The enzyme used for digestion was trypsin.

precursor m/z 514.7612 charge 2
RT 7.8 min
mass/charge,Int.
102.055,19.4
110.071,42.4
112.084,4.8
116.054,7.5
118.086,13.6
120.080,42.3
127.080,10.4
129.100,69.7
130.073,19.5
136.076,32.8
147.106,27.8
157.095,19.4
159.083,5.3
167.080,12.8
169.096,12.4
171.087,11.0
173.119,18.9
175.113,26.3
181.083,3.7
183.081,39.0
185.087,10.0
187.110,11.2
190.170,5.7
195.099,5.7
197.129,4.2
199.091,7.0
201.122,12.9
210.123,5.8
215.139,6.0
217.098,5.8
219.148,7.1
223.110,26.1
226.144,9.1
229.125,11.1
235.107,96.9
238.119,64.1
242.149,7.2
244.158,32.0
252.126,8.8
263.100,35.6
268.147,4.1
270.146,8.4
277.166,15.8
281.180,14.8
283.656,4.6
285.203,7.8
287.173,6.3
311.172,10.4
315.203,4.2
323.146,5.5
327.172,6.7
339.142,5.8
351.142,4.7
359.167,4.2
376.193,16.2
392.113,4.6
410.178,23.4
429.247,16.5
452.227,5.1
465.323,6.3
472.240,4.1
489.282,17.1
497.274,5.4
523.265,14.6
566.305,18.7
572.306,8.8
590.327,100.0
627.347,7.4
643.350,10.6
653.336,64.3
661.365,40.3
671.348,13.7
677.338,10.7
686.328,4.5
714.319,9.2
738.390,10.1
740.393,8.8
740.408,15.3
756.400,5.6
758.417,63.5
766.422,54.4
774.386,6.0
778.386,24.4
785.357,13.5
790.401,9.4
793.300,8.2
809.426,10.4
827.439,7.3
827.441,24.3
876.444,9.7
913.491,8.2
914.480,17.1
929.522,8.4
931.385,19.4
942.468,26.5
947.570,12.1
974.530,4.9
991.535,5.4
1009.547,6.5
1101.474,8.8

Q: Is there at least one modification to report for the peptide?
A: Nope.

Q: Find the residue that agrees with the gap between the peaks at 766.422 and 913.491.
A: The step is 147.069; phenylalanine (F) has residue mass 147.068 and matches it.

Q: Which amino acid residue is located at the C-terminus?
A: Lysine, written K.

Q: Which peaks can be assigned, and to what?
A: 315.20 = y3 +APK; 429.25 = y4 +N; 566.31 = y5 +H; 283.66 = y5^2+; 653.34 = y6 +S; 327.17 = y6^2+; 766.42 = y7 +L; 913.49 = y8 +F; 263.10 = b2 +DF; 714.32 = b6; 785.36 = b7 +A; 235.11 = a2; 686.33 = a6; 323.15 = HNA internal; 339.14 = SHN internal; 410.18 = SHNA internal; 452.23 = LSHN internal; 110.07 = H immonium; 120.08 = F immonium

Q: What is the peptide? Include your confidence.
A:
* DFLSHNAPK 99%

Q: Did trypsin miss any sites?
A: There are none.

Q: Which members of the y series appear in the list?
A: y3, y4, y5, y6, y7 and y8.